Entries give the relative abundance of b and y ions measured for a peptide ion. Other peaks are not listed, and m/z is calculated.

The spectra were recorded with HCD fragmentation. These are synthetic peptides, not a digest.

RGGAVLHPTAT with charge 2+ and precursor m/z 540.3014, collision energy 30
120.066	8	y1
191.103	4	y2
292.150	2	y3
346.204	27	b7 2+
389.203	54	y4
394.730	4	b8 2+
441.257	4	b5
445.254	33	b9 2+
480.772	27	b10 2+
526.262	3	y5
554.341	22	b6
691.400	100	b7

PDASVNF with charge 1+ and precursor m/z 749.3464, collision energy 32
166.086	2	y1
213.087	68	b2
280.129	22	y2
284.124	100	b3
371.156	84	b4
379.198	3	y3
470.225	19	b5
584.267	10	b6

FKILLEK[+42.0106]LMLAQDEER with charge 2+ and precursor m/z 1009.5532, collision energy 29
175.119	15	y1
276.171	80	b2
389.255	67	b3
433.204	19	y3
502.339	24	b4
548.231	14	y4
676.290	18	y5
744.465	14	b6
747.327	83	y6
860.411	84	y7
914.571	21	b7
991.451	100	y8
1027.655	17	b8
1104.535	94	y9
1274.641	67	y10
1403.683	84	y11
1516.768	62	y12
1629.852	44	y13

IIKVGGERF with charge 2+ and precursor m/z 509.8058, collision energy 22
227.175	17	b2
322.187	1	y2
355.270	10	b3
396.722	100	y7 2+
427.266	5	b8 2+
453.264	17	y8 2+
454.339	21	b4
508.251	7	y4
511.360	3	b5
565.273	44	y5
664.341	54	y6
792.436	47	y7
905.520	2	y8